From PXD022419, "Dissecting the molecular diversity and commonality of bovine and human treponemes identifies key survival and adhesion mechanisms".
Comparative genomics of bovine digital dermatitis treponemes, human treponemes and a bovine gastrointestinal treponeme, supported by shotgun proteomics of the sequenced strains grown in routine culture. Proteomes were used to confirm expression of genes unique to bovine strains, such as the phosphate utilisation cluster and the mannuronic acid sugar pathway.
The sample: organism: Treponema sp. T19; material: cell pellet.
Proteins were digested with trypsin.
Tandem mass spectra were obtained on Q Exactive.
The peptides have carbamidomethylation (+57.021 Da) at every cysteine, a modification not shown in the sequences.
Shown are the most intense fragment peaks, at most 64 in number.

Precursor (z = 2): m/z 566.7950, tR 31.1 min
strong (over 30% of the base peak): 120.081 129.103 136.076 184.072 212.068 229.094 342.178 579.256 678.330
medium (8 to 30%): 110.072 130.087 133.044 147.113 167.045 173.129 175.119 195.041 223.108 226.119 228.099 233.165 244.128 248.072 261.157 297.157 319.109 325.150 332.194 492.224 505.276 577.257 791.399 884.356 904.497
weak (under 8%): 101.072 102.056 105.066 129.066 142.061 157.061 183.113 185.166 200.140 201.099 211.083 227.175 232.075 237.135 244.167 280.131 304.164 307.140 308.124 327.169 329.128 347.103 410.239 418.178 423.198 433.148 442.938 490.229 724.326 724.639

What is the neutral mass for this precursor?
First m/z − 1.00728, then × 2: 1131.575 Da.

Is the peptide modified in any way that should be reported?
Nope.

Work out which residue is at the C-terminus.
K, lysine.

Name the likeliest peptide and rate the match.
NNLLVSCANK
Confidence in the match: high, 99%

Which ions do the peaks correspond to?
229.094 -> b2, 579.256 -> y5, 129.103 -> y1-H2O, 342.178 -> b3, 678.330 -> y6, 212.068 -> b2-NH3, 261.157 -> y2, 133.044 -> immonium C(cam), 492.224 -> y4, 325.150 -> b3-NH3, 248.072 -> internal SC, 147.113 -> y1, 332.194 -> y3, 130.087 -> y1-NH3, 904.497 -> y8, 244.128 -> y2-NH3, 319.109 -> internal SCA, 232.075 -> internal CA, 227.175 -> internal LL, 201.099 -> a2, 433.148 -> internal SCAN, 211.083 -> b2-H2O, 418.178 -> internal VSCA